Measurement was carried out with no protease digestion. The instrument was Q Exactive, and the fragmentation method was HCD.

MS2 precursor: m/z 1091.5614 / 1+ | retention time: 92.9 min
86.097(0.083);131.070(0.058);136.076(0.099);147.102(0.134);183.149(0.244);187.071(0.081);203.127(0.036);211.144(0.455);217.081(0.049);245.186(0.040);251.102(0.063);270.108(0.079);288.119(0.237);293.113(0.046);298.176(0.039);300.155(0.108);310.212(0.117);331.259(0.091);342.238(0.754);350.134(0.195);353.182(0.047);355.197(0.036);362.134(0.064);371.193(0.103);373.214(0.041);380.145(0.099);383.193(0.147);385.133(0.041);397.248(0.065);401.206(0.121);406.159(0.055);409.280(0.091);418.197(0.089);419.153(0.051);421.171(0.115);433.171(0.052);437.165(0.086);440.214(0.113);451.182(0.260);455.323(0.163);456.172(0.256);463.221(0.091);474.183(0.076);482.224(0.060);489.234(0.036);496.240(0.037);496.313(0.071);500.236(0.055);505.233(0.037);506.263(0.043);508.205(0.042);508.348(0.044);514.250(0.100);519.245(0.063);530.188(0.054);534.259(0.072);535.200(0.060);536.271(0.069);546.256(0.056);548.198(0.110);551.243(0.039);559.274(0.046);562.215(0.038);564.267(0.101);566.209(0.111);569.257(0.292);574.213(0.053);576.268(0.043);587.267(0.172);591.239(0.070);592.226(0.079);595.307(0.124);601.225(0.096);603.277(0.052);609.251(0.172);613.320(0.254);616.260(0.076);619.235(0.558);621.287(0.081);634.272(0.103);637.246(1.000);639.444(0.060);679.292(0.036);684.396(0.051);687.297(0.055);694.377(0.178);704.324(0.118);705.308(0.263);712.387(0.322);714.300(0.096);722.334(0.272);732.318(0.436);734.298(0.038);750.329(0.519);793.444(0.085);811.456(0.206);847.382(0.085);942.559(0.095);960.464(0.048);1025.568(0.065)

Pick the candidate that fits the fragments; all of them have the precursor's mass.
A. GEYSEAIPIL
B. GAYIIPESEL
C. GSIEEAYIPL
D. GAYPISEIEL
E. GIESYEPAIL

Chosen: A (GEYSEAIPIL). b and y ions with a match: 11 for A, 1 for B, 4 for C, 1 for D and 5 for E.

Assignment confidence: very high
Fragment annotation:
* 86.097 = imm L/I
* 136.076 = imm Y
* 187.071 = b2
* 245.186 = y2
* 270.108 = internal SEA-H2O
* 288.119 = internal SEA
* 342.238 = y3
* 350.134 = b3
* 362.134 = internal EYS-H2O
* 380.145 = internal EYS
* 401.206 = internal SEAI
* 437.165 = b4
* 451.182 = internal YSEA
* 455.323 = y4
* 548.198 = b5-H2O
* 566.209 = b5
* 609.251 = a6
* 619.235 = b6-H2O
* 637.246 = b6
* 722.334 = a7
* 732.318 = b7-H2O
* 750.329 = b7
* 847.382 = b8
* 960.464 = b9